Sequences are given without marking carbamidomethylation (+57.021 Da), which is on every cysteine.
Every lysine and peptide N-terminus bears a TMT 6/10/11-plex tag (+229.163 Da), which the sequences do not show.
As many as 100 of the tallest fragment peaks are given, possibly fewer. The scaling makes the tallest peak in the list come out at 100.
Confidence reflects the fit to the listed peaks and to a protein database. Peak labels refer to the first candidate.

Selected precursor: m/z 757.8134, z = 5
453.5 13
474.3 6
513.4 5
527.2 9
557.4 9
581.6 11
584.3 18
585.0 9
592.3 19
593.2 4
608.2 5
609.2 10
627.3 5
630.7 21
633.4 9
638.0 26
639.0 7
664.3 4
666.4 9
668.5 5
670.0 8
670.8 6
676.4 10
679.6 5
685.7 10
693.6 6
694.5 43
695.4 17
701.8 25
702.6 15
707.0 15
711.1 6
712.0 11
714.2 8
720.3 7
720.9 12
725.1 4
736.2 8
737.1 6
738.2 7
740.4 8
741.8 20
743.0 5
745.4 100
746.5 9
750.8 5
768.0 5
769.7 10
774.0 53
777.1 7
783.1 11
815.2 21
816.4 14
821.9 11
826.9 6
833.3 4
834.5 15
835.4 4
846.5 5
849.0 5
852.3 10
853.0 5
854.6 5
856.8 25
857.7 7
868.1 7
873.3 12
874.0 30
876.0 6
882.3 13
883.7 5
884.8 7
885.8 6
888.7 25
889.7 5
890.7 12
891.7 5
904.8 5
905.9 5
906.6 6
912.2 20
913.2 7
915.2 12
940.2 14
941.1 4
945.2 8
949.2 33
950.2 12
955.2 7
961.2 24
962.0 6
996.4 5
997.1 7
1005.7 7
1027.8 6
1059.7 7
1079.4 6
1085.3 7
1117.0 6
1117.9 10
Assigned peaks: 815.2 [y13^2+], 745.4 [y18^3+], 557.4 [b3], 694.5 [b4], 453.5 [b6^2+], 584.3 [b8^2+], 670.0 [b10^2+], 834.5 [b13^2+], 949.2 [b15^2+], 740.4 [y7-18], 676.4 [b4-18], 695.4 [b4 isotope]
Interpretation: IITHPNFN(deam)GNTLDNDIM(ox)LIKLSSPATLNSR
ID confidence: 0.60
Not ruled out: IITHPN(deam)FNGNTLDNDIM(ox)LIKLSSPATLNSR (prob. 0.30)
Same sequence; the site is what is uncertain.
Protein: Trypsin (P00761); Location: 78-107; Organism: Sus scrofa; Measured neutral mass: 3784.031 Da

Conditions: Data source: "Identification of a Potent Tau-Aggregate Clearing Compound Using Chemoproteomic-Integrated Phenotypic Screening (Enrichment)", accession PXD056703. The sample under study is from Homo sapiens. The sample: strain: SH-SY5Y; material: cell lysate; extract: streptavidin enrichment of probe-labelled proteins. The protease used was trypsin. Note that the data were acquired on Orbitrap Fusion Lumos with CID fragmentation. The fragment scans are low resolution (about ±0.5 m/z).